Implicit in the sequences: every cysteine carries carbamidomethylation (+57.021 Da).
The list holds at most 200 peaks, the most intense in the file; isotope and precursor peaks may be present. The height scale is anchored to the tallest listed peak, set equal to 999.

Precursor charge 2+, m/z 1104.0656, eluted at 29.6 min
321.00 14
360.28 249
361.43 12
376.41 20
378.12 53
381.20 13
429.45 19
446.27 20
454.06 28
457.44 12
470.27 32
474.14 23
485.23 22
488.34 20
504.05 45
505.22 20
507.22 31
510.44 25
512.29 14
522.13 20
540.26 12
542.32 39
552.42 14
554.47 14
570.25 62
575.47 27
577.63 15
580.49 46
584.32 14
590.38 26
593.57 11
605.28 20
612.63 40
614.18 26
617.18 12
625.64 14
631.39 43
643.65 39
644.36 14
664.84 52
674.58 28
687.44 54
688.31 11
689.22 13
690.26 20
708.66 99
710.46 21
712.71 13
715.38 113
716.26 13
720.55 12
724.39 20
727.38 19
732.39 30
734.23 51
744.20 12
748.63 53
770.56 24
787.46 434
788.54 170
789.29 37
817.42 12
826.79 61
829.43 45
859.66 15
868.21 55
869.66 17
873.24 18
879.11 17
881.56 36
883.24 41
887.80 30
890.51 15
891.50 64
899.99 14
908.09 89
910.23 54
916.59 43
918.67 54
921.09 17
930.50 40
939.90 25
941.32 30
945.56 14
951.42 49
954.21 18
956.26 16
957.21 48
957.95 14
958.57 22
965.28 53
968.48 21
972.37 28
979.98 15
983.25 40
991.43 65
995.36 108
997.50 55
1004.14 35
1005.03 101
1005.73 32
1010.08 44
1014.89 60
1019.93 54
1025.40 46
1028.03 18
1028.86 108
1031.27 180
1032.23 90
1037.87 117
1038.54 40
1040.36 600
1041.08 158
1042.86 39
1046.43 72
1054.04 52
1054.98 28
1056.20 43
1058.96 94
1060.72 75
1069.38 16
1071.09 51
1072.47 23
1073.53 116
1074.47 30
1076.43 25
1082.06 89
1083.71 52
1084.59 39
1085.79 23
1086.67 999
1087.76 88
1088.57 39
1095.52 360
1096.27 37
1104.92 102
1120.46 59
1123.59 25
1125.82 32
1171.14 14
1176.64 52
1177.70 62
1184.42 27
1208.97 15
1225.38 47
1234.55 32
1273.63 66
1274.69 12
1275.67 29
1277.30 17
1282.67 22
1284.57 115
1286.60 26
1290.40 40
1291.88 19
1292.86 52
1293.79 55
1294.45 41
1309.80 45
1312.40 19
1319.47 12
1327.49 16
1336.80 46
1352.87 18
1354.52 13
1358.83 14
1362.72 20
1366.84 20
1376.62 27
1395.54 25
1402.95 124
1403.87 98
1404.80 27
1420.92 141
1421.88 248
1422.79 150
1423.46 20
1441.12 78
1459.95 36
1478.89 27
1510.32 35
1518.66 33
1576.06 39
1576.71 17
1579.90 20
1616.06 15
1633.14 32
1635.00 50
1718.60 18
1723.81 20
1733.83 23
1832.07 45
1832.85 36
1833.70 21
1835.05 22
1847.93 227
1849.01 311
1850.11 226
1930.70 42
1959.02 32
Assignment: RSMVTPDMIGHTIGVHDGRK
Probability correct: 99%
Modifications: none | Elemental formula: C92H155N31O28S2 | Monoisotopic mass: 2206.1099 Da | Bond coverage: 8 of 19 | Source protein: Small ribosomal subunit protein uS19 (rpsS, U1GDL4) | Organism: Cutibacterium granulosum | Residues whose order the peaks leave open: R1-V4, P6-D7, M8-I9, H11-T12, I13-D17, G18-R19
Labelled peaks: 360.28 is y3, 361.43 is y3 M+1, 575.47 is b5, 787.46 is b7, 788.54 is b7 M+1, 881.56 is y8, 908.09 is y17-H2O 2+, 1031.27 is b19 2+, 1088.57 is b10, 1095.52 is parent-H2O 2+, 1176.64 is y11, 1420.92 is y13, 1421.88 is b13-H2O, 1422.79 is b13-H2O M+1, 1733.83 is y16, 1847.93 is b17, 1849.01 is b17 M+1

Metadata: Sample from Cutibacterium granulosum DSM 20700. Proteins were subjected to digestion with trypsin. For these measurements the instrument was Orbitrap Fusion Lumos and fragmentation was done by CID. Low-resolution MS/MS; allow 0.5 m/z on fragment masses.